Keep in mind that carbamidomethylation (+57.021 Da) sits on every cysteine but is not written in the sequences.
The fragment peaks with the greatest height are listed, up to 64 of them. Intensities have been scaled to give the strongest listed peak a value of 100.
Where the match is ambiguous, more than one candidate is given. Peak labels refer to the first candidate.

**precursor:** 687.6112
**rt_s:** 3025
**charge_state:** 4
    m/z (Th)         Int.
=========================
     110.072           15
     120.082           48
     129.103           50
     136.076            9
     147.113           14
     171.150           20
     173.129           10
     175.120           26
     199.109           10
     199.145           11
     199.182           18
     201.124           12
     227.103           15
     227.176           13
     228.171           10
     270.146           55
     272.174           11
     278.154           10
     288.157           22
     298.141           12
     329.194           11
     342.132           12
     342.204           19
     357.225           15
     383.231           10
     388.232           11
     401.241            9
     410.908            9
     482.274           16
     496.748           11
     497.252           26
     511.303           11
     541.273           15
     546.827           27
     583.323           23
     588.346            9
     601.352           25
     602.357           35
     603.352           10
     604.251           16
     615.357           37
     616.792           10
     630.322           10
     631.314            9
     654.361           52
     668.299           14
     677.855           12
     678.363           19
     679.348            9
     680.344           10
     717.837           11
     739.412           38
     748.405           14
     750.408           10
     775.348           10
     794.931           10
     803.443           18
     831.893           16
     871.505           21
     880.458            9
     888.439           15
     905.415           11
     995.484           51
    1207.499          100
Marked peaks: y1+ 175.120, y2+ 272.174, y8++ 511.303, y9++ 546.827, y10++ 615.357, y12++ 739.412, y13++ 803.443, b2+ 201.124, b3+ 357.225, b5+ 583.323, b6+ 654.361, b8+ 880.458, b9+ 995.484, y13-NH3++ 794.931, a2+ 173.129, int(PEA) 298.141, int(PED) 342.132, H immonium 110.072, F immonium 120.082
Call: LSRPEAPEDFQTFHASLQHRKPR [almost certain, 99%]
Intensity explained: 36%; Backbone bonds with an ion: 13 of 22; Protein match: Archaemetzincin-1 (AMZ1, Q400G9); Species: Homo sapiens; Measured neutral mass: 2746.416 Da; Order taken from the database: L1-S2, P4-E5, P7-E8, T12-F13, S16-K21

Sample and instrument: The sample originates from Homo sapiens. Acquired with HCD fragmentation.